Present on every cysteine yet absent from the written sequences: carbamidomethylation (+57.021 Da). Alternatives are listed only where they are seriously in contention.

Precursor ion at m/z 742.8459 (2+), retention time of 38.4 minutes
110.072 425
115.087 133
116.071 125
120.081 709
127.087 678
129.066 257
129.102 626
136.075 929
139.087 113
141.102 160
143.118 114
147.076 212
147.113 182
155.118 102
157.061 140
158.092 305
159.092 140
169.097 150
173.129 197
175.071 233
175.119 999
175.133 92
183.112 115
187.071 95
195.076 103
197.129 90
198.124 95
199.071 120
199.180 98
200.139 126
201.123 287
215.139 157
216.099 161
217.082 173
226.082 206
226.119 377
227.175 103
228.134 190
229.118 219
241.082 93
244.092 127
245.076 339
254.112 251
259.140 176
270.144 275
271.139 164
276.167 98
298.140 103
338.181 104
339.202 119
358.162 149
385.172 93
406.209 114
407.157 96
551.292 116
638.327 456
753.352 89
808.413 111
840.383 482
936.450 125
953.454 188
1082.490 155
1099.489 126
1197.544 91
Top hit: SSLDEISDSGAFTR
Confidence: very strong
Calculated monoisotopic mass: 1483.6791 Da
Precursor error: -1.2 ppm
Share of listed intensity explained: 36%
Bond coverage: 8 of 13
Residues the ladder does not order: D4-I6, G10-F12
Annotated peaks:
110.072 425 ?
115.087 133 ?
116.071 125 ?
120.081 709 immonium F
127.087 678 ?
129.066 257 ?
129.102 626 ?
136.075 929 ?
139.087 113 ?
141.102 160 ?
143.118 114 ?
147.076 212 a2
147.113 182 ?
155.118 102 ?
157.061 140 b2-H2O
158.092 305 y1-NH3
159.092 140 ?
169.097 150 ?
173.129 197 ?
175.071 233 b2
175.119 999 y1
175.133 92 ?
183.112 115 ?
187.071 95 ?
195.076 103 ?
197.129 90 ?
198.124 95 ?
199.071 120 ?
199.180 98 ?
200.139 126 ?
201.123 287 ?
215.139 157 ?
216.099 161 int SGA
217.082 173 ?
226.082 206 ?
226.119 377 ?
227.175 103 ?
228.134 190 ?
229.118 219 ?
241.082 93 ?
244.092 127 ?
245.076 339 ?
254.112 251 ?
259.140 176 y2-NH3
270.144 275 b3-H2O
271.139 164 ?
276.167 98 y2
298.140 103 ?
338.181 104 ?
339.202 119 ?
358.162 149 int LDE
385.172 93 b4-H2O
406.209 114 y3-NH3
407.157 96 ?
551.292 116 y5
638.327 456 y6
753.352 89 y7
808.413 111 ?
840.383 482 y8
936.450 125 y9-NH3
953.454 188 ?
1082.490 155 ?
1099.489 126 ?
1197.544 91 y11

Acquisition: Proteins were proteolysed with trypsin. Tandem mass spectra were obtained by HCD.